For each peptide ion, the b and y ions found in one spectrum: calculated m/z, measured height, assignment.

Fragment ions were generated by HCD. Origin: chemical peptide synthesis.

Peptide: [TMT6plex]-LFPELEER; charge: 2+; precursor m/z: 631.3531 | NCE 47
	[175.119,100] = y1
	[304.162,73] = y2
	[343.254,93] = b1
	[433.204,5] = y3
	[490.323,69] = b2
	[546.288,19] = y4
	[587.375,3] = b3
	[675.331,3] = y5
	[716.418,27] = b4
	[772.384,12] = y6
	[829.502,3] = b5
	[919.452,5] = y7
	[958.545,1] = b6

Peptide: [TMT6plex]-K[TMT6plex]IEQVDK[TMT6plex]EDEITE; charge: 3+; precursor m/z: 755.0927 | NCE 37
	[148.060,40] = y1
	[249.108,57] = y2
	[294.218,40] = b1(2+)
	[350.760,23] = b2(2+)
	[415.281,86] = b3(2+)
	[479.310,66] = b4(2+)
	[528.845,17] = b5(2+)
	[586.358,100] = b6(2+)
	[700.512,9] = b2
	[764.987,9] = b7(2+)
	[829.555,14] = b3
	[887.022,54] = b9(2+)
	[951.543,37] = b10(2+)
	[957.613,14] = b4
	[1008.085,6] = b11(2+)
	[1056.682,6] = b5
	[1092.562,17] = y7
	[1171.709,17] = b6
	[1207.589,9] = y8
	[1306.658,6] = y9
	[1434.716,3] = y10

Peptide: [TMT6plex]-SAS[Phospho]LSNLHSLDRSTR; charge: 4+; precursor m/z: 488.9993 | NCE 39
	[175.119,39] = y1
	[260.154,21] = y4(2+)
	[276.167,4] = y2
	[317.202,17] = b1
	[324.505,24] = y8(3+)
	[362.200,9] = y9(3+)
	[363.199,13] = y3
	[374.209,9] = y6(2+)
	[388.239,29] = b2
	[400.214,7] = y10(3+)
	[417.725,82] = y7(2+)
	[429.225,3] = y11(3+)
	[486.254,100] = y8(2+)
	[519.300,11] = y4
	[542.797,33] = y9(2+)
	[599.818,30] = y10(2+)
	[634.327,15] = y5
	[643.334,31] = y11(2+)
	[660.332,3] = b10(2+)

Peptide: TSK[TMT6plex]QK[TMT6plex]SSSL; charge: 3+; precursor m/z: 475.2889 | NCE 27
	[132.102,11] = y1
	[189.087,10] = b2
	[219.134,44] = y2
	[306.166,5] = y3
	[337.705,8] = b4(2+)
	[393.198,5] = y4
	[439.761,5] = y6(2+)
	[516.334,100] = b5(2+)
	[546.345,20] = b3
	[559.850,50] = b6(2+)
	[603.366,56] = b7(2+)
	[618.390,34] = y7(2+)
	[646.882,25] = b8(2+)
	[661.906,12] = y8(2+)
	[750.456,10] = y5
	[878.514,10] = y6

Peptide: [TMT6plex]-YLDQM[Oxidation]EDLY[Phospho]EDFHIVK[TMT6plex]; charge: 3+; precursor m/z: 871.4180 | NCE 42
	[363.247,12] = y4(2+)
	[376.276,69] = y1
	[393.234,29] = b1
	[436.781,3] = y5(2+)
	[475.344,100] = y2
	[494.295,1] = y6(2+)
	[506.318,17] = b2
	[588.428,57] = y3
	[621.345,53] = b3
	[680.331,1] = y8(2+)
	[725.487,13] = y4
	[736.873,1] = y9(2+)
	[749.403,23] = b4
	[872.556,5] = y5
	[896.439,2] = b5
	[987.582,2] = y6
	[1025.481,1] = b6
	[1116.625,2] = y7
	[1140.508,6] = b7
	[1253.592,2] = b8

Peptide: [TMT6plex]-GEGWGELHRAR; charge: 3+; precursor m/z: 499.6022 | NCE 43
	[175.119,100] = y1
	[201.632,5] = y3(2+)
	[246.156,31] = y2
	[270.162,13] = y4(2+)
	[287.192,11] = b1
	[326.704,34] = y5(2+)
	[402.257,5] = y3
	[416.234,33] = b2
	[419.736,5] = y7(2+)
	[473.256,56] = b3
	[512.775,3] = y8(2+)
	[539.316,8] = y4
	[541.286,21] = y9(2+)
	[605.807,7] = y10(2+)
	[626.325,4] = b9(2+)
	[659.335,19] = b4
	[661.844,12] = b10(2+)
	[716.357,44] = b5
	[838.464,6] = y7
	[845.399,40] = b6
	[958.483,6] = b7

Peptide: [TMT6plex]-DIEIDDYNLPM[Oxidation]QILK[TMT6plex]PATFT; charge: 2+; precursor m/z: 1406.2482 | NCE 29
	[345.197,8] = b1
	[458.281,6] = b2
	[536.271,18] = y5
	[587.324,12] = b3
	[700.408,11] = b4
	[815.435,23] = b5
	[893.529,19] = y6
	[930.462,29] = b6
	[1006.613,10] = y7
	[1093.525,9] = b7
	[1119.698,5] = y8
	[1138.616,100] = b15(2+)
	[1187.142,1] = b16(2+)
	[1207.568,18] = b8
	[1222.661,9] = b17(2+)
	[1247.756,2] = y9
	[1273.185,9] = b18(2+)
	[1320.652,43] = b9
	[1346.719,11] = b19(2+)
	[1491.844,21] = y11
	[1604.928,2] = y12
	[1692.799,1] = b12
	[1718.971,1] = y13
	[1805.883,2] = b13
	[1882.035,2] = y14
	[1918.967,2] = b14
	[1997.062,1] = y15

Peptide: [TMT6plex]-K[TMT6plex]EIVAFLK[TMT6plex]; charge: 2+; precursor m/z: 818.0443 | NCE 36
	[376.276,100] = y1
	[464.815,7] = b4(2+)
	[489.360,34] = y2
	[500.334,18] = b5(2+)
	[573.868,20] = b6(2+)
	[587.428,39] = b1
	[630.410,10] = b7(2+)
	[636.428,35] = y3
	[707.465,42] = y4
	[716.471,51] = b2
	[806.534,35] = y5
	[829.555,47] = b3
	[919.618,25] = y6
	[928.623,55] = b4
	[999.660,58] = b5
	[1048.660,37] = y7
	[1146.729,62] = b6
	[1259.813,39] = b7

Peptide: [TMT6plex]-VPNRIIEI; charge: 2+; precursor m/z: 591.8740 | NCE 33
	[132.102,2] = y1
	[261.145,3] = y2
	[329.239,100] = b1
	[348.721,30] = b4(2+)
	[405.263,7] = b5(2+)
	[461.805,16] = b6(2+)
	[526.327,50] = b7(2+)
	[540.334,4] = b3
	[643.414,3] = y5
	[854.509,88] = y7
	[922.604,3] = b6

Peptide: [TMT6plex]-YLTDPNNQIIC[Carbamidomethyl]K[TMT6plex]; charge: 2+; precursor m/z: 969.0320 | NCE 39
	[376.276,29] = y1
	[393.234,58] = b1
	[506.318,28] = b2
	[536.306,44] = y2
	[607.365,17] = b3
	[649.390,36] = y3
	[722.392,100] = b4
	[762.474,11] = y4
	[890.533,4] = y5
	[933.488,4] = b6
	[1004.576,5] = y6
	[1047.531,5] = b7
	[1118.619,2] = y7
	[1175.589,7] = b8
	[1215.672,22] = y8
	[1288.673,3] = b9
	[1401.758,1] = b10
	[1431.746,1] = y10

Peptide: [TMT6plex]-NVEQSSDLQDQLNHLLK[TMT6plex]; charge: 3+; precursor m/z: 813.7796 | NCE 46
	[344.213,100] = b1
	[370.255,3] = y4(2+)
	[376.276,93] = y1
	[443.282,69] = b2
	[489.360,96] = y2
	[572.324,88] = b3
	[602.444,41] = y3
	[700.383,40] = b4
	[739.503,9] = y4
	[787.415,13] = b5
	[853.546,3] = y5
	[874.447,6] = b6
	[989.474,57] = b7
	[1102.558,6] = b8
	[1230.616,2] = b9
	[1345.643,4] = b10

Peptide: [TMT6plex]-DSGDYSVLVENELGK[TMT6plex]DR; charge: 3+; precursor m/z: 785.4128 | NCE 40
	[175.119,53] = y1
	[290.146,5] = y2
	[345.197,28] = b1
	[352.716,4] = y4(2+)
	[409.258,15] = y5(2+)
	[432.229,9] = b2
	[473.780,3] = y6(2+)
	[489.251,6] = b3
	[530.801,19] = y7(2+)
	[595.322,5] = y8(2+)
	[604.278,100] = b4
	[644.857,6] = y9(2+)
	[647.404,3] = y3
	[701.399,8] = y10(2+)
	[704.425,14] = y4
	[750.933,4] = y11(2+)
	[767.341,37] = b5
	[794.449,3] = y12(2+)
	[817.509,18] = y5
	[854.373,87] = b6
	[875.980,7] = y13(2+)
	[933.494,1] = y14(2+)
	[946.552,7] = y6
	[953.441,62] = b7
	[962.005,1] = y15(2+)
	[1005.521,6] = y16(2+)
	[1060.595,20] = y7
	[1066.525,35] = b8
	[1090.560,13] = b16(2+)
	[1165.594,9] = b9
	[1189.637,28] = y8
	[1288.706,24] = y9
	[1294.636,4] = b10
	[1401.790,16] = y10
	[1408.679,1] = b11
	[1500.858,3] = y11
	[1537.722,2] = b12
	[1587.890,3] = y12

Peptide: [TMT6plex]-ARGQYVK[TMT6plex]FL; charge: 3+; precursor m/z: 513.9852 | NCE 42
	[132.102,5] = y1
	[229.158,14] = b2(2+)
	[257.669,7] = b3(2+)
	[279.170,16] = y2
	[301.207,10] = b1
	[321.698,10] = b4(2+)
	[403.230,19] = b5(2+)
	[452.764,20] = b6(2+)
	[514.330,100] = b3
	[631.393,3] = b7(2+)
	[636.428,43] = y3
	[642.388,7] = b4
	[735.497,13] = y4
	[805.452,13] = b5
	[898.560,5] = y5
	[904.520,18] = b6
	[1026.619,1] = y6
	[1083.640,3] = y7

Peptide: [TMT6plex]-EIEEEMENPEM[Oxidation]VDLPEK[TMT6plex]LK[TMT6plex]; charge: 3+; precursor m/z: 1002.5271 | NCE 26
	[359.213,5] = b1
	[376.276,13] = y1
	[423.812,13] = y3(2+)
	[472.297,5] = b2
	[489.360,5] = y2
	[536.860,50] = y5(2+)
	[593.402,100] = y6(2+)
	[601.339,7] = b3
	[650.916,8] = y7(2+)
	[730.382,6] = b4
	[773.968,9] = y9(2+)
	[859.425,7] = b5
	[887.015,25] = y11(2+)
	[944.037,14] = y12(2+)
	[990.465,8] = b6
	[1072.713,34] = y5
	[1074.078,5] = y14(2+)
	[1119.508,13] = b7
	[1233.551,26] = b8
	[1300.824,5] = y7